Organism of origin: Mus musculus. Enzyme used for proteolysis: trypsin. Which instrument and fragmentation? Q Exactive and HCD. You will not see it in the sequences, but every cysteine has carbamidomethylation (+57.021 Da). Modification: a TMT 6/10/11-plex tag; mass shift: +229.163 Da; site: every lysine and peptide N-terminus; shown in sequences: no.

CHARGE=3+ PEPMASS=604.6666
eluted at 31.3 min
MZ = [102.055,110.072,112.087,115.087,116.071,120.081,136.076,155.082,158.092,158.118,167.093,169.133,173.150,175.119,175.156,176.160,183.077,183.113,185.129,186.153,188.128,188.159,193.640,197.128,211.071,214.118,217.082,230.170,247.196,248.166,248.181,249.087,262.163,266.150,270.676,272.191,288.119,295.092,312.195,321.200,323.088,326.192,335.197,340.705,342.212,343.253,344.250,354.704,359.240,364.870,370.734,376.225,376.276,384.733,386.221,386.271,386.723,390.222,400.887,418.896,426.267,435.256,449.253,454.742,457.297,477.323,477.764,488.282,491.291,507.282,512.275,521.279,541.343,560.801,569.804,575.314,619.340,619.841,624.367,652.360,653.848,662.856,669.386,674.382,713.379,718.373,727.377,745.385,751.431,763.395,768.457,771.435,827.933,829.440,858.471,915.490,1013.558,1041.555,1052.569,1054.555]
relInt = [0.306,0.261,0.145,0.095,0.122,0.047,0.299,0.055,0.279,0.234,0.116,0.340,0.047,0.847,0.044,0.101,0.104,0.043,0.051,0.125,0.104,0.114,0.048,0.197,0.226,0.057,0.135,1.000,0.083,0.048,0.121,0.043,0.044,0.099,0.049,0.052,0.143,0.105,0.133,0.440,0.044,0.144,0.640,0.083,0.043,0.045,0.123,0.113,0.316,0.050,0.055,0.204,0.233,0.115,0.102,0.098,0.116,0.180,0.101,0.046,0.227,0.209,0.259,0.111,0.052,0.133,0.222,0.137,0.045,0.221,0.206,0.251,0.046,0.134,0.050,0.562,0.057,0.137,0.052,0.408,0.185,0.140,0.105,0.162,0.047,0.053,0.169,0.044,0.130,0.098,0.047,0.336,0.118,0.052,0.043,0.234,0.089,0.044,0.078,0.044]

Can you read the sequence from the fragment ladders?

With a charge of 3+, the precursor at m/z 604.6666 amounts to 1810.978 Da as a neutral molecule.

Stepping through the y ions from the C-terminus, beginning from water plus a proton (19.018):
y1 175.119: +156.101 = R
y3 359.240: +184.121 = a gap that could be A + L/I
y4 488.282: +129.042 = E
y5 575.314: +87.032 = S
y6 674.382: +99.068 = V
y7 771.435: +97.053 = P
y8 858.471: +87.036 = S
y9 915.490: +57.019 = G
Step from the final y ion to the whole peptide (MH+): 896.50 = a gap, not read here

In the b series, reading runs from the N-terminus and begins at a proton (1.007):
b1 386.271: +385.264 = R with the terminal +229.16
b(n) 669.386: +283.115 = a gap that could be P + W
b(n) 768.457: +99.071 = V
b(n) 1041.555: +273.098 = a gap that could be C(+57.02) + L/I, or S + W

From b 768.457, y 915.490 and the neutral mass: 129.05 = E

From these steps alone: R<gap 283.115>VEGSPVSE<gap 184.121>R.

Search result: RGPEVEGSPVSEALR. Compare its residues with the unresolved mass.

The gap of 283.115 is GPE, calculated 283.117.
The gap of 184.121 is AL, calculated 184.121.
Total: 1810.974 Da calculated, 1810.978 Da from the precursor.

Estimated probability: 99%
Annotation: 175.119: y1; 359.240: y3; 488.282: y4; 575.314: y5; 674.382: y6; 771.435: y7; 386.221: y7 2+; 858.471: y8; 915.490: y9; 386.271: b1; 193.640: b1 2+; 270.676: b3 2+; 669.386: b4; 335.197: b4 2+; 768.457: b5; 384.733: b5 2+; 449.253: b6 2+; 477.764: b7 2+; 1041.555: b8; 521.279: b8 2+; 569.804: b9 2+; 619.340: b10 2+; 662.856: b11 2+; 727.377: b12 2+; 158.092: y1-NH3; 342.212: y3-NH3; 426.267: b2-NH3; 262.163: b3-NH3 2+; 652.360: b4-NH3; 326.192: b4-H2O 2+; 751.431: b5-NH3; 512.275: b8-H2O 2+; 560.801: b9-H2O 2+; 653.848: b11-H2O 2+; 718.373: b12-H2O 2+; 1013.558: a8; 155.082: int(GP); 169.133: int(PV-CO); 185.129: int(AL); 197.128: int(PV); 217.082: int(SE); 288.119: int(SEA); 102.055: imm E; 112.087: imm R-NH3; 230.170: intact tag